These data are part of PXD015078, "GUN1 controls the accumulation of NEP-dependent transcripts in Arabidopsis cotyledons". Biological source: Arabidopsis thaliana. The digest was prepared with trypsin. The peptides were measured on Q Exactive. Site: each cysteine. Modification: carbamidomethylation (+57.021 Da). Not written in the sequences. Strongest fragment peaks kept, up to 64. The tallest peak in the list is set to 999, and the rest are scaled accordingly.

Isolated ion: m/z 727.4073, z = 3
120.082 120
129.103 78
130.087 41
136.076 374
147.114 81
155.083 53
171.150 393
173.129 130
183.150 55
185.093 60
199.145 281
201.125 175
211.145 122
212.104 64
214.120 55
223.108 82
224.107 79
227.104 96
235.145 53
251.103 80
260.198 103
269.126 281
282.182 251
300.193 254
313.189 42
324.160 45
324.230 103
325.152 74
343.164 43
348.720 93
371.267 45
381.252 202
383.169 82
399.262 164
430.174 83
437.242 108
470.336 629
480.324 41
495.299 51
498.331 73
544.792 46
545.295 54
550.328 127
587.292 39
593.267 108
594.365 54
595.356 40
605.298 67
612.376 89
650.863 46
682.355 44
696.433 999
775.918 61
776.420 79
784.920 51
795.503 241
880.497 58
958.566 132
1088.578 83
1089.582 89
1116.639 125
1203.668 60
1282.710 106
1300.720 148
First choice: VVTVVNPGNPSGTYVPEPLLK (secure, 99%)
Modifications: none; Elemental formula: C100H162N24O30; Share of listed intensity explained: 86%; Neutral mass: 2179.200 Da
Labelled peaks: 129.10 y1-18; 130.09 y1-17; 136.08 imm(Y); 147.11 y1; 155.08 PG internal; 171.15 a2; 173.13 VT-28 internal; 183.15 PL-28 internal; 185.09 PS internal; 199.15 b2; 201.13 VT internal; 211.15 PL internal; 212.10 NP internal; 214.12 VN internal; 227.10 PE internal; 260.20 y2; 269.13 NPG internal; 282.18 b3-18; 300.19 b3; 313.19 VVN internal; 324.23 PLL internal; 343.16 PSGT internal; 348.72 y6^2; 371.27 a4; 381.25 b4-18; 383.17 NPGN internal; 399.26 b4; 437.24 PEPL internal; 470.34 y4; 480.32 b5-18; 498.33 b5; 550.33 PEPLL internal; 594.37 b6-18; 605.30 PSGTYV internal; 612.38 b6; 650.86 y12^2; 696.43 y6; 775.92 y15-18^2; 776.42 y15-18^2+i; 784.92 y15^2; 795.50 y7; 880.50 b9; 958.57 y8; 1116.64 y10; 1203.67 y11; 1282.71 y12-18; 1300.72 y12